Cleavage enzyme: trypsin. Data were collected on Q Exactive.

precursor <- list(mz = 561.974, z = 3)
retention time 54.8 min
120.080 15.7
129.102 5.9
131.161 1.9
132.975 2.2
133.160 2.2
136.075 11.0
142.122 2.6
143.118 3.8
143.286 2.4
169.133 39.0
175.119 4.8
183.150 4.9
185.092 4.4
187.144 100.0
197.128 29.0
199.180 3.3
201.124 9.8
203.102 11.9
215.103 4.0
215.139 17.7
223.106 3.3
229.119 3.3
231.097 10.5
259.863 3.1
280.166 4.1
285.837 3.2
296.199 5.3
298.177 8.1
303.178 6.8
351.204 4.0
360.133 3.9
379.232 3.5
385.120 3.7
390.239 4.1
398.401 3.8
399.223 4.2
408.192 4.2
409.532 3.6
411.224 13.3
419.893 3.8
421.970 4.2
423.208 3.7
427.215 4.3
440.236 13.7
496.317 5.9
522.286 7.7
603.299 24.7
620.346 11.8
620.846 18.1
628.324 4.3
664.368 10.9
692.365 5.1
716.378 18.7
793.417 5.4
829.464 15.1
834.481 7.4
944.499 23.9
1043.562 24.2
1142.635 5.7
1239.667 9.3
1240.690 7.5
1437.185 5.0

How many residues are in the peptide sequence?
The peptide is 14 residues long.

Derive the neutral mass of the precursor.
1682.900 Da, which is the difference m/z − 1.00728 multiplied by 3.

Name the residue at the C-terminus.
Arginine (R).

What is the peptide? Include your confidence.
TLTEPVVDLLYHQR 99%

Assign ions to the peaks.
136.075: imm. Y, 175.119: y1, 187.144: a2, 197.128: b2-H2O, 201.124: internal-DL-CO, 203.102: internal-TE-CO, 215.103: internal-VD, 215.139: b2, 229.119: internal-DL, 231.097: internal-TE, 296.199: internal-PVV, 298.177: b3-H2O, 303.178: y2, 390.239: internal-LLY, 411.224: internal-PVVD, 423.208: y3-NH3, 427.215: b4-H2O, 440.236: y3, 522.286: y8^2, 603.299: y4, 620.346: y10^2, 716.378: y5, 829.464: y6, 944.499: y7, 1043.562: y8, 1142.635: y9

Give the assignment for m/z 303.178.
m/z 303.178 = y2; the last 2 residues (QR), charge 1+.

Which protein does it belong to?
Coronin (LOC103519188, A0A3Q0JIK0), residues 62 to 75.